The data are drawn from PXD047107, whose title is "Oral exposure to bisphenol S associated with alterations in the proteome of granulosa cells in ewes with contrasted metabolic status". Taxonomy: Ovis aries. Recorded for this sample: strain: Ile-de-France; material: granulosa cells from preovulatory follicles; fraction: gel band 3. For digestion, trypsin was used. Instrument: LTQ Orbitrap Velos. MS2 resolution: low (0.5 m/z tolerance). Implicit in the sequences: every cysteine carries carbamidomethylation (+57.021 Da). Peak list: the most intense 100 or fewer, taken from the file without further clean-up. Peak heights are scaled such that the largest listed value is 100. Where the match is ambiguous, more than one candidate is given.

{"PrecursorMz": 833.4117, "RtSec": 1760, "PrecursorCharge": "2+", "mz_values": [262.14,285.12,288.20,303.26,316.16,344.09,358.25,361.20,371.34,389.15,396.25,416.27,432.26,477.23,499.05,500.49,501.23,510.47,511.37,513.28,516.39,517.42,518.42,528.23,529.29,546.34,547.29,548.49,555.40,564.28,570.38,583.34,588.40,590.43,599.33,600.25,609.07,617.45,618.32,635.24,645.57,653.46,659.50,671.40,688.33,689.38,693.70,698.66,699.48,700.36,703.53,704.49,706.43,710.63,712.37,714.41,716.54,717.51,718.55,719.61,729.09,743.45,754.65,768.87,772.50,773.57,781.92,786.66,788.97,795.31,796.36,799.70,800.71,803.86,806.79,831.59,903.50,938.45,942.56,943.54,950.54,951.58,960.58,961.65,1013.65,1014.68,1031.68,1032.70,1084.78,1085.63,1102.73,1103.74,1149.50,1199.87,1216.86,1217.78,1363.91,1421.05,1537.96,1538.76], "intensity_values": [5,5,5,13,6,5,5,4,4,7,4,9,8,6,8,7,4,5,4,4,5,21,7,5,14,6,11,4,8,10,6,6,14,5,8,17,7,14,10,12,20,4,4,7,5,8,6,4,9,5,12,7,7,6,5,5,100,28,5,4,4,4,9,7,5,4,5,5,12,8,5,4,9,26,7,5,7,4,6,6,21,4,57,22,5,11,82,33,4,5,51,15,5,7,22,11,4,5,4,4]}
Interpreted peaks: 517.42 (y4); 645.57 (y5 +Q); 716.54 (y6 +A); 960.58 (y8 +ED); 1031.68 (y9 +A); 516.39 (y9(2+)); 1102.73 (y10 +A); 1216.86 (y11 +N); 754.65 (y14(2+) +SGF); 564.28 (b6); 706.43 (b8 +AA); 950.54 (b10 +ED); 1149.50 (b12 +AQ); 500.49 (y4-NH3); 699.48 (y6-NH3); 942.56 (y8-H2O); 1013.65 (y9-H2O); 1014.68 (y9-NH3); 1084.78 (y10-H2O); 1085.63 (y10-NH3); 788.97 (y15-H2O(2+)); 432.26 (b5-H2O); 546.34 (b6-H2O); 547.29 (b6-NH3); 617.45 (b7-H2O); 688.33 (b8-H2O); 689.38 (b8-NH3); 303.26 (b4 or y2); 518.42 (y4 iso1); 548.49 (b6-NH3 iso1); 700.36 (y6-NH3 iso1); 717.51 (y6 iso1); 951.58 (b10 iso1); 961.65 (y8 iso1); 1032.70 (y9 iso1); 1103.74 (y10 iso1); 1217.78 (y11 iso1)
Peptide: ASSGFNAAEDAQTLRK 99%
Chemical formula: C69H112N22O26
Calculated monoisotopic mass: 1664.8118 Da
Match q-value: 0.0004
Neutral mass: 1664.809 Da
Residues the ladder does not order: A1-S2, S3-F5, E9-D10, T13-K16